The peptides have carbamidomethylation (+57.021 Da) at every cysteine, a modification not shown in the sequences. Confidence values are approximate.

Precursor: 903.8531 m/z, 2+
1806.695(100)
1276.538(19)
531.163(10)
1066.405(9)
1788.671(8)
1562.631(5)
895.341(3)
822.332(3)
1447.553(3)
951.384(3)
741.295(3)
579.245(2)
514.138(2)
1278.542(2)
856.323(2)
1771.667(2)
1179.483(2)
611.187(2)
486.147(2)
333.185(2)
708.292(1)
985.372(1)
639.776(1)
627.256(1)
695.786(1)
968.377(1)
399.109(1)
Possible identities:
1. DEDGNPLDENEDMGTR, probability 0.99
Modifications: none | Elemental formula: C69H107N21O34S | Calculated mass: 1805.7010 Da | Mass error: -5.2 ppm | Intensity explained: 89% | Source protein: Aspartate--tRNA ligase, cytoplasmic (PDIGIT_LOCUS4594, A0A9W4XK82) | Protein positions: 543-558 | Organism: Periconia digitata | Residues whose order the peaks leave open: D1-E2, D3-G4, D12-M13, G14-R16
Peak annotations: [(1806.695, "precursor"), (1276.538, "y11"), (531.163, "b5"), (1066.405, "y9"), (1562.631, "y14"), (895.341, "precursor-NH3^2+"), (822.332, "y7"), (951.384, "y8"), (741.295, "b7"), (579.245, "y5"), (514.138, "b5-NH3"), (856.323, "b8"), (1179.483, "y10"), (611.187, "b6-NH3"), (333.185, "y3"), (708.292, "y6"), (985.372, "b9"), (695.786, "y12^2+"), (399.109, "b4-H2O")]

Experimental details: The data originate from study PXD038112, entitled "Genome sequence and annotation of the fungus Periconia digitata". Material from Periconia digitata was analysed. Recorded for this sample: strain: Y3 (CNCM I-4278); material: mycelium. Proteins were cut into peptides with trypsin. Spectrometer: timsTOF Pro.